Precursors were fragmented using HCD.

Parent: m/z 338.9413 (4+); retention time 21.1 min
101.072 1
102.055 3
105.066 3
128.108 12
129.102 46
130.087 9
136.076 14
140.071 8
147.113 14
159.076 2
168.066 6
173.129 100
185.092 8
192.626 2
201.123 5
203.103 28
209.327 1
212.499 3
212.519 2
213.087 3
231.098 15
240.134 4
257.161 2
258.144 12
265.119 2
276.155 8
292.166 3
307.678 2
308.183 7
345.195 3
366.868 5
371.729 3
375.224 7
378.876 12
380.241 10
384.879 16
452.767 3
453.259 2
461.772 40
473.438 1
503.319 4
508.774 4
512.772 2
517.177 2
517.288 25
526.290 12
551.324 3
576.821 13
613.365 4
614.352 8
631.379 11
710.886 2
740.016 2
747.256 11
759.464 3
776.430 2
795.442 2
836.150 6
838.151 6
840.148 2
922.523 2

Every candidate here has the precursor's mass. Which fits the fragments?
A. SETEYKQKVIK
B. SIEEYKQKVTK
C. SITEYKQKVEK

C
Ion matches (b and y): 1 for A, 4 for B and 14 for C.

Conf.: 0.99
Peak assignments: Q immonium at 101.072 | E immonium at 102.055 | y1-18 at 129.102 | y1-17 at 130.087 | Y immonium at 136.076 | y1 at 147.113 | a2 at 173.129 | b2 at 201.123 | TE-28 internal at 203.103 | TE-18 internal at 213.087 | TE internal at 231.098 | KQ internal at 257.161 | y2-18 at 258.144 | y2 at 276.155 | YK internal at 292.166 | y5-17^2 at 307.678 | y7^3 at 308.183 | y6-17^2 at 371.729 | y3 at 375.224 | y6^2 at 380.241 | y9^3 at 384.879 | y7-18^2 at 452.767 | y7-17^2 at 453.259 | y7^2 at 461.772 | y4 at 503.319 | y8-18^2 at 517.288 | y8^2 at 526.290 | y9^2 at 576.821 | y5-18 at 613.365 | y5-17 at 614.352 | y5 at 631.379 | y6 at 759.464 | y7 at 922.523